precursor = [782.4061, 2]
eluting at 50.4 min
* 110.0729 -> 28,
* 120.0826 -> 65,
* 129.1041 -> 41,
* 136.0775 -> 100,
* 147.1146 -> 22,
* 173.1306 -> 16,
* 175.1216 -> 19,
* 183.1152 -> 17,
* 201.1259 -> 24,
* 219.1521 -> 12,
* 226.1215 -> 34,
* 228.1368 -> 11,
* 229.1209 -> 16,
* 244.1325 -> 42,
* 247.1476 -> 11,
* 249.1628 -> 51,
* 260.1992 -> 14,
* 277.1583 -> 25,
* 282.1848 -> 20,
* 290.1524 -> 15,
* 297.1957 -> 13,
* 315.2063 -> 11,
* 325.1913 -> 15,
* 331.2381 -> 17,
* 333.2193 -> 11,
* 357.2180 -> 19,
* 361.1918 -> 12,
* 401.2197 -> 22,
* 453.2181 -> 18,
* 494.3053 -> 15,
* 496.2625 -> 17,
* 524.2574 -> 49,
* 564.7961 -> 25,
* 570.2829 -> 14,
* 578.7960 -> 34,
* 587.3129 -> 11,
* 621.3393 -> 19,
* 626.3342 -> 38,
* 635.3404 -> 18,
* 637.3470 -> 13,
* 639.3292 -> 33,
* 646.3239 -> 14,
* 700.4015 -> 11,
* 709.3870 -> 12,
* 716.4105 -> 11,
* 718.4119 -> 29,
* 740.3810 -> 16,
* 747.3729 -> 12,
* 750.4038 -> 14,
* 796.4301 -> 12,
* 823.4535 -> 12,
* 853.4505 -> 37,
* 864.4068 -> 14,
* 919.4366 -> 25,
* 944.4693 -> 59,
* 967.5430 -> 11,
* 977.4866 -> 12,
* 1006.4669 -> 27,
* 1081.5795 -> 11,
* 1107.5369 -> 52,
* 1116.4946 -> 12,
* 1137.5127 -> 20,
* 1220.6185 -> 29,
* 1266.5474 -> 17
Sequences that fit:
1. VGSVLYGFNPGAPER with an M+1 precursor: 90%
Modified residues: none
Formula: C71H107N19O21
Explained intensity: 38%
Bonds covered: 8 of 14
Order taken from the database: V1-S3, G7-F8, P10-A12, P13-E14
Assignments:
* 110.0729 -> 28 <?>,
* 120.0826 -> 65 <imm. F>,
* 129.1041 -> 41 <a2>,
* 136.0775 -> 100 <imm. Y>,
* 147.1146 -> 22 <?>,
* 173.1306 -> 16 <?>,
* 175.1216 -> 19 <y1>,
* 183.1152 -> 17 <?>,
* 201.1259 -> 24 <?>,
* 219.1521 -> 12 <?>,
* 226.1215 -> 34 <b3-18>,
* 228.1368 -> 11 <?>,
* 229.1209 -> 16 <?>,
* 244.1325 -> 42 <b3>,
* 247.1476 -> 11 <?>,
* 249.1628 -> 51 <?>,
* 260.1992 -> 14 <?>,
* 277.1583 -> 25 <?>,
* 282.1848 -> 20 <?>,
* 290.1524 -> 15 <?>,
* 297.1957 -> 13 <?>,
* 315.2063 -> 11 <?>,
* 325.1913 -> 15 <b4-18>,
* 331.2381 -> 17 <?>,
* 333.2193 -> 11 <?>,
* 357.2180 -> 19 <int. GSVL>,
* 361.1918 -> 12 <?>,
* 401.2197 -> 22 <y3>,
* 453.2181 -> 18 <?>,
* 494.3053 -> 15 <?>,
* 496.2625 -> 17 <?>,
* 524.2574 -> 49 <?>,
* 564.7961 -> 25 <?>,
* 570.2829 -> 14 <?>,
* 578.7960 -> 34 <?>,
* 587.3129 -> 11 <?>,
* 621.3393 -> 19 <?>,
* 626.3342 -> 38 <y6>,
* 635.3404 -> 18 <?>,
* 637.3470 -> 13 <?>,
* 639.3292 -> 33 <?>,
* 646.3239 -> 14 <?>,
* 700.4015 -> 11 <?>,
* 709.3870 -> 12 <?>,
* 716.4105 -> 11 <?>,
* 718.4119 -> 29 <?>,
* 740.3810 -> 16 <y7>,
* 747.3729 -> 12 <?>,
* 750.4038 -> 14 <?>,
* 796.4301 -> 12 <?>,
* 823.4535 -> 12 <b8>,
* 853.4505 -> 37 <?>,
* 864.4068 -> 14 <?>,
* 919.4366 -> 25 <?>,
* 944.4693 -> 59 <y9>,
* 967.5430 -> 11 <?>,
* 977.4866 -> 12 <?>,
* 1006.4669 -> 27 <?>,
* 1081.5795 -> 11 <?>,
* 1107.5369 -> 52 <y10>,
* 1116.4946 -> 12 <?>,
* 1137.5127 -> 20 <?>,
* 1220.6185 -> 29 <y11>,
* 1266.5474 -> 17 <?>
Likely interfering peptide: KDTEILAM(+15.99)THLFE (2+), giving 587.3129 = b5, 646.3239 = y5, 700.4015 = b6, 864.4068 = y7, 977.4866 = y8

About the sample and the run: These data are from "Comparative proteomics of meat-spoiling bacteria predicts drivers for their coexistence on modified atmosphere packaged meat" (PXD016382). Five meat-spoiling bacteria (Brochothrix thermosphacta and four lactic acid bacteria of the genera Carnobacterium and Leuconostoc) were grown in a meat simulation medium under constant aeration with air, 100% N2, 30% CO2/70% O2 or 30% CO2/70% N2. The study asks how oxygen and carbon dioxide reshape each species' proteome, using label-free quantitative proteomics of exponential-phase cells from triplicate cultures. Sample conditions: material: bacterial cells; medium: meat simulation medium; time: exponential growth phase. Proteins were proteolysed with trypsin. MS2 spectra: HCD, acquired on Q Exactive HF-X.